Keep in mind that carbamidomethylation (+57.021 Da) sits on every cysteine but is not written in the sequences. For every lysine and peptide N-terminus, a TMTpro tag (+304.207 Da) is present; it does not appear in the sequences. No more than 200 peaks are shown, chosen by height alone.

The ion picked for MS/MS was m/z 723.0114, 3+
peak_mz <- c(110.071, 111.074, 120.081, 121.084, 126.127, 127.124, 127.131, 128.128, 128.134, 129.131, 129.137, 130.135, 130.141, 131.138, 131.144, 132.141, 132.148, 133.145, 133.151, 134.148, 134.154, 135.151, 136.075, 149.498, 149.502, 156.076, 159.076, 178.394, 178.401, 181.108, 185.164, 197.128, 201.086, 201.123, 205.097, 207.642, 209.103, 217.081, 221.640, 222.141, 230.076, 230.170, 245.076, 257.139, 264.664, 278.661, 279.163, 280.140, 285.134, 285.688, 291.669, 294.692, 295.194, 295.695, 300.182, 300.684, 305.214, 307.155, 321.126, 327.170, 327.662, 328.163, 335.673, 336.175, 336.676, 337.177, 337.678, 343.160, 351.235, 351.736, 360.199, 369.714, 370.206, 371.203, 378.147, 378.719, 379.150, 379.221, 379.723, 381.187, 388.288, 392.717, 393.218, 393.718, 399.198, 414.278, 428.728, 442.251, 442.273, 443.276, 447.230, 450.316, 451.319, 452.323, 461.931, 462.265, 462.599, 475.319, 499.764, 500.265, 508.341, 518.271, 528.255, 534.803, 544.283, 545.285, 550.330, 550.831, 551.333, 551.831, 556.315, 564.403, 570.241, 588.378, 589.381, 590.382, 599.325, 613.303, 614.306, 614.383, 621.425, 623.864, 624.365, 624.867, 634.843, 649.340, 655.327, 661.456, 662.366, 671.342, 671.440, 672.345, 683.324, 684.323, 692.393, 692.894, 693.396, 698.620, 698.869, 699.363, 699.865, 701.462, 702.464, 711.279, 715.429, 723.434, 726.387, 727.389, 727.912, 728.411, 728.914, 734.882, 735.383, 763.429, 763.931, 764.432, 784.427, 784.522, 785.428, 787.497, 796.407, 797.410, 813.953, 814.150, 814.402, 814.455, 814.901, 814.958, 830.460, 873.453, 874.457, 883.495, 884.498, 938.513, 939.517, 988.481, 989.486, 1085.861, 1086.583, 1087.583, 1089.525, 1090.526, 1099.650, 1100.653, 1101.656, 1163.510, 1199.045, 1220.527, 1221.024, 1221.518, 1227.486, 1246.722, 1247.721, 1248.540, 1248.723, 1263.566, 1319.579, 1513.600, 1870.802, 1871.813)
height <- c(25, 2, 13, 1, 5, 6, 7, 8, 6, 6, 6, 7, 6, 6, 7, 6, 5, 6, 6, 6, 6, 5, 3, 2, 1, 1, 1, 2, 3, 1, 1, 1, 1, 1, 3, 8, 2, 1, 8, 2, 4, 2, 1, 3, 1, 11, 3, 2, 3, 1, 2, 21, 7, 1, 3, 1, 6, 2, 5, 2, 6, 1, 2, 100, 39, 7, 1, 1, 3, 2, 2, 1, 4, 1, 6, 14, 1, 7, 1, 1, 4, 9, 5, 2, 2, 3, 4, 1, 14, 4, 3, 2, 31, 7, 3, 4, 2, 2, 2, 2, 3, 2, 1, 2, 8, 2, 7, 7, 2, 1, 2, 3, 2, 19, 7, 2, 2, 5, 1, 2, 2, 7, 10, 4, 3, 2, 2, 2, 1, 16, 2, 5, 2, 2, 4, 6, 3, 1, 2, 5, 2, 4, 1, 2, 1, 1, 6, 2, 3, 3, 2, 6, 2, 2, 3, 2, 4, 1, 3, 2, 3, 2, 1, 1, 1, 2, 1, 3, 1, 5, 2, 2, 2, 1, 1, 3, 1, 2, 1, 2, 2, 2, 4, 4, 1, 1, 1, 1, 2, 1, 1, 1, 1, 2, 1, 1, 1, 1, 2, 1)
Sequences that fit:
* HNLY[Phospho]EY[Phospho]DLFGK | 85%
Modifications: phosphorylation on Y4 and phosphorylation on Y6
Precursor mass error: +1.8 ppm
Share of listed intensity explained: 28%
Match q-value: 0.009
Observed mass: 2166.012 Da
Peak labels: immonium H = 110.071; immonium H isotope = 111.074; immonium F = 120.081; immonium F isotope = 121.084; tag reporter = 126.127; tag reporter = 127.124; tag reporter = 127.131; tag reporter = 128.128; tag reporter = 128.134; tag reporter = 129.131; tag reporter = 129.137; tag reporter = 130.135; tag reporter = 130.141; tag reporter = 131.138; tag reporter = 131.144; tag reporter = 132.141; tag reporter = 132.148; tag reporter = 133.145; tag reporter = 133.151; tag reporter = 134.148; tag reporter = 134.154; tag reporter = 135.151; immonium Y = 136.075; b1++ = 221.640; b1++ isotope = 222.141; b2++ = 278.661; b2++ isotope = 279.163; cleaved tag = 305.214; a1 = 414.278; b1 = 442.273; b1 isotope = 443.276; y1 = 451.319; y1 isotope = 452.323; y2 = 508.341; b2 = 556.315

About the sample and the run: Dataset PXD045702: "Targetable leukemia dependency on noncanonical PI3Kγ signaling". The sample was prepared from Homo sapiens. Recorded for this sample: extract: phosphopeptide enrichment (Fe-NTA). Proteins were digested with trypsin. Instrument: Orbitrap Fusion Lumos; fragmentation: HCD.